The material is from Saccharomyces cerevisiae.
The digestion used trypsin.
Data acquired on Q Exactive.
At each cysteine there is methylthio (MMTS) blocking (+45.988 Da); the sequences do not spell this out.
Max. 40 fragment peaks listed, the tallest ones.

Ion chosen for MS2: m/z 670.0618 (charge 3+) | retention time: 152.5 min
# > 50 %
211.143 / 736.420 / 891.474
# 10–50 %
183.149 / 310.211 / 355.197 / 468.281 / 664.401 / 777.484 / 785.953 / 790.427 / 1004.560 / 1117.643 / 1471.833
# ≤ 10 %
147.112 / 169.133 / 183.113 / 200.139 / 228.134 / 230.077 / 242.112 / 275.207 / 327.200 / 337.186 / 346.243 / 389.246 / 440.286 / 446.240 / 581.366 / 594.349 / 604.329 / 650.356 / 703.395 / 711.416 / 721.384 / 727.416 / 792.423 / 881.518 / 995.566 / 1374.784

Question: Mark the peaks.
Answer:
- 147.112: y1
- 183.149: int(PL-CO)
- 200.139: a3
- 211.143: int(PL)
- 228.134: b3
- 242.112: int(PGS)
- 275.207: y2
- 310.211: int(VPL)
- 346.243: y3
- 355.197: int(PGSL)
- 446.240: y8(2+)
- 468.281: int(PGSLL)
- 581.366: int(PGSLLI)
- 594.349: y17(3+)
- 604.329: y5
- 703.395: y6
- 727.416: y14-H2O(2+)
- 736.420: y14(2+)
- 785.953: y15(2+)
- 790.427: y7
- 891.474: y8
- 1004.560: y9
- 1117.643: y10
- 1374.784: y13
- 1471.833: y14

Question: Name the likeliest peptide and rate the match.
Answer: AGVPLVPGSLLITSVEEAKK [0.99]